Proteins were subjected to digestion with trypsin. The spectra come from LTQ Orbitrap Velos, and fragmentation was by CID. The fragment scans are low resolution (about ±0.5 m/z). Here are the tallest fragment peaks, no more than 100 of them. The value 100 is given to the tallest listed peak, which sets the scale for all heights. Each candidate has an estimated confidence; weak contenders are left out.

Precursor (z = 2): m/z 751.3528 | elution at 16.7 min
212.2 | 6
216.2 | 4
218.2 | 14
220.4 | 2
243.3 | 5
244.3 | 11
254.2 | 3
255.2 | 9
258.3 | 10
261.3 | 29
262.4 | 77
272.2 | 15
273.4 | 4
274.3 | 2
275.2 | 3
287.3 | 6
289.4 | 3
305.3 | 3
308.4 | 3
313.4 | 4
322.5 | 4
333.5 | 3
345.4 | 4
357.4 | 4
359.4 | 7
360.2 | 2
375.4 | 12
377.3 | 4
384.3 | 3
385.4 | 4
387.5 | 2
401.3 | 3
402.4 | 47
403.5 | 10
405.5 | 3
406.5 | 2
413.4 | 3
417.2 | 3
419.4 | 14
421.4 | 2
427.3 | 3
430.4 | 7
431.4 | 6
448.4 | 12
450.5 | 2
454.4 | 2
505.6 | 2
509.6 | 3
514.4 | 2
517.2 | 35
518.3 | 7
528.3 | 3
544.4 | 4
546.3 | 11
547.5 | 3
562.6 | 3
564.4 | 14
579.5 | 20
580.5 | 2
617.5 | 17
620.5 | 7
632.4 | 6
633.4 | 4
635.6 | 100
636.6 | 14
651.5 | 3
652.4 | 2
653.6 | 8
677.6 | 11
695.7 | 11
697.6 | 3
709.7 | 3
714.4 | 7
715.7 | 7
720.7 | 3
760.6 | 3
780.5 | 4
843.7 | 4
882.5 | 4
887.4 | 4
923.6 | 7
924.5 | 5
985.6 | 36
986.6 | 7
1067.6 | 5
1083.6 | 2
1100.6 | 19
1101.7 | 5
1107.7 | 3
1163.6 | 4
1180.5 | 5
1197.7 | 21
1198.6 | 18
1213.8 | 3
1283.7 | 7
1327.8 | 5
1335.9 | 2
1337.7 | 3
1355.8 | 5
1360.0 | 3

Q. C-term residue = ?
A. Arginine, R.

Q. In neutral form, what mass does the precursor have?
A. From (m/z − 1.00728) × 2 we get 1500.691 Da.

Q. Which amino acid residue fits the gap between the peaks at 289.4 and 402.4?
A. Difference 113.0, in line with leucine or isoleucine (L/I) (residue mass 113.1).

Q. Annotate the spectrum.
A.
ion	m/z
y2-17	272.2
y2	289.4
y3-17	385.4
y3	402.4
y3 M+1	403.5
b1	419.4
y4	517.2
y4 M+1	518.3
b2	579.5
b2 M+1	580.5
y5	632.4
a3	714.4
y7	923.6
b5	985.6
b5 M+1	986.6
b6	1100.6
b6 M+1	1101.7
b7	1213.8
b8	1327.8

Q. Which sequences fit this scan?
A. (itraq8)-NC(cam)YQDDINR
Confidence in the match: high

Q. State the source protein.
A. Ubiquitin carboxyl-terminal hydrolase 8 (Usp8, D3ZN39, Rattus norvegicus), residues 771 to 779.